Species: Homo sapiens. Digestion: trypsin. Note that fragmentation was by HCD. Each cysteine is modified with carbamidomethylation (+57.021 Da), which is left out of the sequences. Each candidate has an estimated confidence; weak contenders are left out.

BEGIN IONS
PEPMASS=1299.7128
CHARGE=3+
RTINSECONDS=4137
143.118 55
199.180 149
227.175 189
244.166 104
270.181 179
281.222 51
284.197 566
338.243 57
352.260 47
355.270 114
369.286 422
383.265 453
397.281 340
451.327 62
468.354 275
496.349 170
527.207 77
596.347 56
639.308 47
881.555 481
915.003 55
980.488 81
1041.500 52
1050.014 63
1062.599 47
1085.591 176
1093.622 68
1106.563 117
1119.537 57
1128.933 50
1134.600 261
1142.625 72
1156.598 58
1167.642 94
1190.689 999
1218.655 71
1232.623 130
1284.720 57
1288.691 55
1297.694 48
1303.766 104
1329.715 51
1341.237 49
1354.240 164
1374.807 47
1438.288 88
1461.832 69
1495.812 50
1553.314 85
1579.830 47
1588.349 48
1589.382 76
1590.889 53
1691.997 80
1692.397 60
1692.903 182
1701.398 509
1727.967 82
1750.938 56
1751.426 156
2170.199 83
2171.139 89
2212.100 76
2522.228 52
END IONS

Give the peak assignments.
ion	m/z
y2 +PK	244.17
y8	881.56
y10 +PD	1093.62
y11 +P	1190.69
y12 +L	1303.77
y13 +A	1374.81
y14 +S	1461.83
y15 +E	1590.89
y17++ +HT	915.00
y20 +PML	2170.20
y20++	1085.59
y24++	1284.72
y25++ +L	1341.24
y27++ +GH	1438.29
y28++ +D	1495.81
y30++ +AN	1588.35
y32++ +PE	1701.40
y33++ +V	1750.94
b2 +LL	227.18
b3 +G	284.20
b4 +I	397.28
b5 +V	496.35
b13	1329.72
b17	1727.97
b23++	1218.66
b25++ +SA	1297.69
b26++ +L	1354.24
y30-NH3++	1579.83
y32-H2O++	1692.40
y32-NH3++	1692.90
b25-H2O++	1288.69
a2	199.18
a4	369.29
a5	468.35
GIV internal	270.18
LGIV internal	383.27
PEAND internal	527.21
y33++ 13C	1751.43

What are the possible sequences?
LLGIVPEANDGHLATLLPMLHTESALPPDGRPTLLPK 0.99

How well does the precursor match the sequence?
Using the theoretical m/z of 1299.7151, one obtains an error of -1.7 ppm.

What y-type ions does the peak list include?
y2, y8, y10, y11, y12, y13, y14, y15, y17, y20, y24, y25, y27, y28, y30, y32 and y33.

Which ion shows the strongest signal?
The ion observed at m/z 1190.689 is y11. It represents the last 11 residues (PPDGRPTLLPK), charge 1+.

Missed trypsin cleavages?
No site was missed.